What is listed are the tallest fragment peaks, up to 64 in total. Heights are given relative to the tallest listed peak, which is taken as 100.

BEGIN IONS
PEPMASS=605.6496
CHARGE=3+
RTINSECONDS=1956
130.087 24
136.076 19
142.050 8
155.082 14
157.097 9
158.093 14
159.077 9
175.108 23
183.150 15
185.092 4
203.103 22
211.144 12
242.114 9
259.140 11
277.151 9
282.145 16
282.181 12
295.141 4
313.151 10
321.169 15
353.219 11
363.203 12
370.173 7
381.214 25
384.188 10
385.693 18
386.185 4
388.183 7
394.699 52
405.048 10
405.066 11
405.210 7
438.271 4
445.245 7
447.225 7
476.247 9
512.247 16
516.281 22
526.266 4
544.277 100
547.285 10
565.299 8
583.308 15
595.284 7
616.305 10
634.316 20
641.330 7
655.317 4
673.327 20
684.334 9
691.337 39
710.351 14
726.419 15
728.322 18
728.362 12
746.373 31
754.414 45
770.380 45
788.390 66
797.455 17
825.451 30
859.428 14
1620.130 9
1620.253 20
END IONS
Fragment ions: y8 (788.390) | y8++ (394.699) | y9 (859.428) | b5 (544.277) | y1-NH3 (130.087) | y8-H2O (770.380) | y8-H2O++ (385.693) | y8-NH3++ (386.185) | b5-H2O (526.266) | a5 (516.281)
Call: QEAKSGILEAAGFPDPGK
Posterior probability: 35%
Alternative assignments: other - 65%
Measured neutral mass: 1813.927 Da

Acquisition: The material is from Homo sapiens. The study examines how two DNA damaging agents, etoposide and hydroxyurea, change the phosphorylation of the NF-kB subunit RelA and its binding partners over time in U2OS cells. HA-tagged RelA was immunoprecipitated from cells treated for 30, 60 or 120 min or from DMSO controls, in three biological replicates, and phosphopeptides were quantified label-free. The sample: strain: U2OS expressing HA-RelA; material: HA-RelA immunoprecipitate from cell lysate; genotype: stable HA-RelA expression; extract: TiO2 phosphopeptide enrichment; medium: DMEM with 10% fetal bovine serum. Protease used: trypsin. Fragmentation: CID; instrument: Q Exactive HF.